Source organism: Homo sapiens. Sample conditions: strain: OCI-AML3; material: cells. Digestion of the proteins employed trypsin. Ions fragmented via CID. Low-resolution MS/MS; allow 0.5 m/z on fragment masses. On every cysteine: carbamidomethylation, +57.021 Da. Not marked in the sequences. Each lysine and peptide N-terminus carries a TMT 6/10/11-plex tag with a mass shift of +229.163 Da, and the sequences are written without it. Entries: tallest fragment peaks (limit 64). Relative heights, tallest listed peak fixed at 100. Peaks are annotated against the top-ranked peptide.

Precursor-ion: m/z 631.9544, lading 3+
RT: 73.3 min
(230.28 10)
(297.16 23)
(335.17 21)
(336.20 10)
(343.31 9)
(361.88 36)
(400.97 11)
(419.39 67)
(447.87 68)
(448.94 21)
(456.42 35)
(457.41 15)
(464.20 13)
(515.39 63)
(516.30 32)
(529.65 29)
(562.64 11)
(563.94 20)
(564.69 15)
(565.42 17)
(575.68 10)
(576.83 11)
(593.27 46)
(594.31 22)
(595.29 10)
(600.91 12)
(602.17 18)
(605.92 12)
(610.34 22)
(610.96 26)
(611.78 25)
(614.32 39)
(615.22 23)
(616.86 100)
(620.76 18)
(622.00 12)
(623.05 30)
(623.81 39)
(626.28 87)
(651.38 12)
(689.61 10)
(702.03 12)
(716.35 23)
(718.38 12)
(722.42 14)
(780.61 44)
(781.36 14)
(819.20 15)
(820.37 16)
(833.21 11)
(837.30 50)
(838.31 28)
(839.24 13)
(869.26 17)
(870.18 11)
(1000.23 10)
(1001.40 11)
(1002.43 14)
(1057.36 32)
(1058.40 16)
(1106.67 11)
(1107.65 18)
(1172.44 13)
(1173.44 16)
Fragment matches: 335.17 [y2+] | 464.20 [y3+] | 593.27 [y4+] | 837.30 [y6+] | 1000.23 [y7+] | 1057.36 [y8+] | 343.31 [b1+] | 456.42 [b2+] | 447.87 [b6++] | 780.61 [b11++] | 565.42 [a3+] | 297.16 [b3++ or y4++] | 361.88 [b4++ or y5++] | 419.39 [y6++ or b5++] | 529.65 [b7++ or y8++] | 651.38 [y10++ or b9++] | 722.42 [b4+ or y5+] | 1172.44 [y9+ or b8+] | 626.28 [parent-H2O+++] | 594.31 [y4+ M+1] | 838.31 [y6+ M+1] | 1058.40 [y8+ M+1]
Proposed peptide: IIHEDGYS(+27.99)EEECR - 60%
Neutral mass: 1892.841 Da